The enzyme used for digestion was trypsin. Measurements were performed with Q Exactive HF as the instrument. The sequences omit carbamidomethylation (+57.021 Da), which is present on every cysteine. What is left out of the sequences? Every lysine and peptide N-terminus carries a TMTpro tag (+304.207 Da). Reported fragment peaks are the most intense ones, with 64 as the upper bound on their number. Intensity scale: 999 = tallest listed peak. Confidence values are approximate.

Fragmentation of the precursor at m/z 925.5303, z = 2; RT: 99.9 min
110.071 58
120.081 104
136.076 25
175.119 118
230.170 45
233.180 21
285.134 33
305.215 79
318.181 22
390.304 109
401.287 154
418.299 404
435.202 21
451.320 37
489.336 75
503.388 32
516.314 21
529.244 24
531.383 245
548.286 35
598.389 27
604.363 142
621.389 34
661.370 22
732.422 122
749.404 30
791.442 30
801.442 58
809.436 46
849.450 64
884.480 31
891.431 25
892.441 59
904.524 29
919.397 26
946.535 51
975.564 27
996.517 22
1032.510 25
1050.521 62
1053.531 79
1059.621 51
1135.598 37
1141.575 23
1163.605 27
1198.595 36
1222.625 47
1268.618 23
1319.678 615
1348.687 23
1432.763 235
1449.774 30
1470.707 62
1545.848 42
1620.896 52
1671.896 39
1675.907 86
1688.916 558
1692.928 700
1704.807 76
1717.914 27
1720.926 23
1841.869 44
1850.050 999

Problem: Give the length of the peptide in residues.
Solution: 13 amino acid residues.

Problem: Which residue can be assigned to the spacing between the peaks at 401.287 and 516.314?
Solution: Difference 115.027, in line with aspartate (D) (residue mass 115.027).

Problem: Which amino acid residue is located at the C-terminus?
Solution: R (arginine).

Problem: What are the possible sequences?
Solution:
1. LLPSCALFQDLIR [high]

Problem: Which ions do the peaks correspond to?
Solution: 120.081 imm(F), 175.119 y1, 305.215 whole tag, 390.304 a1, 401.287 y3, 418.299 b1, 503.388 a2, 516.314 y4, 529.244 int PSCAL, 531.383 b2, 791.442 y6, 904.524 y7, 946.535 b6, 975.564 y8, 1059.621 b7, 1135.598 y9, 1222.625 y10, 1319.678 y11, 1432.763 y12, 1449.774 b10, 1850.050 prec
Probable second peptide in the scan: LADQCTGLQGFLVFHSFGGGTGSGFTSLLMER, 4+, precursor 924.46. Ions: 435.202 y3, 489.336 b2, 548.286 y4, 604.363 b3, 661.370 y5, 732.422 b4, 849.450 y7, 996.517 y8, 1050.521 b7, 1163.605 b8, 1348.687 b10